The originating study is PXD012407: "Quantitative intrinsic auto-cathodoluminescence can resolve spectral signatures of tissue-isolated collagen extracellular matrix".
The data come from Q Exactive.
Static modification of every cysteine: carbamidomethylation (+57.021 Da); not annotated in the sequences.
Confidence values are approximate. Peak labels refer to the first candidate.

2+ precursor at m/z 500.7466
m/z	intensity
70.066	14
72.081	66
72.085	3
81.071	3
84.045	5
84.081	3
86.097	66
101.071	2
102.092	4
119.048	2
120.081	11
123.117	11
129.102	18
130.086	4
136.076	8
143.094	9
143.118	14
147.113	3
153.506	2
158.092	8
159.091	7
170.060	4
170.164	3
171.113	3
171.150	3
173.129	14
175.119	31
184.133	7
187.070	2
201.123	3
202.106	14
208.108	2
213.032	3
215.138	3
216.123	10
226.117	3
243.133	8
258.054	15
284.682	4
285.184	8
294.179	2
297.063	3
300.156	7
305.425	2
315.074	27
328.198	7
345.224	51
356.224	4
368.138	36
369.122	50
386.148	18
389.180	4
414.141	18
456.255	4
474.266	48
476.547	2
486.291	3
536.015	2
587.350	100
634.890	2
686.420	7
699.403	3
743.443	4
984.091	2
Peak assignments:
175.119  y1+
345.224  y3+
474.266  y4+
587.350  y5+
294.179  y5++
686.420  y6+
743.443  y7+
258.054  b2+
315.074  b3+
414.141  b4+
158.092  y1-NH3+
328.198  y3-NH3+
456.255  y4-H2O+
297.063  b3-H2O+
386.148  a4+
143.118  internal GI-CO
171.113  internal GI
187.070  internal EG
215.138  internal LE-CO
243.133  internal LE
300.156  internal LEG
72.081  imm V
84.045  imm E-H2O
86.097  imm L/I
Top candidate: (-nh3)-CNGVLEGIR
Estimated confidence: 99%
Next best: -
Mods: ammonia loss on the N-terminus
Molecular formula: C41H69N13O14S
Theoretical neutral mass: 999.4808 Da
Error: -2.1 ppm
Intensity explained: 64%
Bonds covered: 6 of 8
Measured neutral mass: 999.479 Da
Order not shown by the fragments: C1-N2, G7-I8